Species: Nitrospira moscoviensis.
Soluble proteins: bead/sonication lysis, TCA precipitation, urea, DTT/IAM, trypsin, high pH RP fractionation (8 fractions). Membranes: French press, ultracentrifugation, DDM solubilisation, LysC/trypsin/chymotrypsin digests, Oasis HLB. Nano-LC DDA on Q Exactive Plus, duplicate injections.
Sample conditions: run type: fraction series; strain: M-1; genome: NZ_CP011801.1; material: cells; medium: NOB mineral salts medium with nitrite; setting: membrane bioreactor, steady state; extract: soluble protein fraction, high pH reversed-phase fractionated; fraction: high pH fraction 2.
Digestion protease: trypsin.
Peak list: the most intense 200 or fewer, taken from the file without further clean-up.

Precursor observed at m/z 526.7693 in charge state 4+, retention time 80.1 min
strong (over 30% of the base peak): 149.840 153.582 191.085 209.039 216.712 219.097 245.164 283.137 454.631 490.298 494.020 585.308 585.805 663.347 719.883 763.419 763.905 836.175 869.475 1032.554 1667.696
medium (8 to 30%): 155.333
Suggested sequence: VNSMFSLGVHYEHLLTTR
Estimated confidence: strong
Mods: none
Bonds covered: 7 of 17
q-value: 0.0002
Protein match: Uncharacterized protein (NITMOv2_1266, A0A0K2G9Z6)
Residues: 253-270
Observed mass: 2103.048 Da
Residues the ladder does not order: V1-F5, G8-V9, E12-L14, L15-R18
Peak assignments:
m/z 490.298: y4
m/z 869.475: y7
m/z 1032.554: y8
m/z 585.308: y9++
m/z 663.347: y11++
m/z 719.883: y12++
m/z 763.419: y13++
m/z 283.137: b3-H2O
m/z 585.805: y9++ iso1